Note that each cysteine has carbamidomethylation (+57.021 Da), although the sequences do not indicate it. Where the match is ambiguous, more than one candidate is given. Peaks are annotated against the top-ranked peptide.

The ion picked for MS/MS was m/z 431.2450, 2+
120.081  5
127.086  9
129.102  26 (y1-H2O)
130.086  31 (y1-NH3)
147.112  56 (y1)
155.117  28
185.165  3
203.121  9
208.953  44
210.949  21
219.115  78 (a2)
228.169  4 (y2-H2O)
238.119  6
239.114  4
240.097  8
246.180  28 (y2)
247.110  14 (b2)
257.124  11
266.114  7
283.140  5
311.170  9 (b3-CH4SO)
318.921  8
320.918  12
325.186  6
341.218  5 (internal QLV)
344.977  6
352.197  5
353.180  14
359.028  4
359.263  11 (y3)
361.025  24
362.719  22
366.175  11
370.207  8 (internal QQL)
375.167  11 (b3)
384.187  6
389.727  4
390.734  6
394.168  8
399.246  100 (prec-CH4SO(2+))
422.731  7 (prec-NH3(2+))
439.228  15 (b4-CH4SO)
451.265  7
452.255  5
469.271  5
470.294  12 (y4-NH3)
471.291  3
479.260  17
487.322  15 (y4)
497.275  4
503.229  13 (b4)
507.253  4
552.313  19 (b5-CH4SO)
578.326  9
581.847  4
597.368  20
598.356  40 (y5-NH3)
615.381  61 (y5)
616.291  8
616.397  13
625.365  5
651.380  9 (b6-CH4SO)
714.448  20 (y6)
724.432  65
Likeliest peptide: M(ox)VQQLVK
Confidence in the match: firm, 99%
PTMs: oxidation on M1; Theoretical neutral mass: 860.4790 Da; Precursor mass error: -4.1 ppm; Source protein: Sterile alpha motif domain-containing protein 3 (SAMD3, Q8N6K7); Location: 42-48; Organism: Homo sapiens; Measured neutral mass: 860.475 Da; Order taken from the database: none

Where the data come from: Sample: Homo sapiens. The protease here was trypsin. For these spectra the fragmentation method was HCD.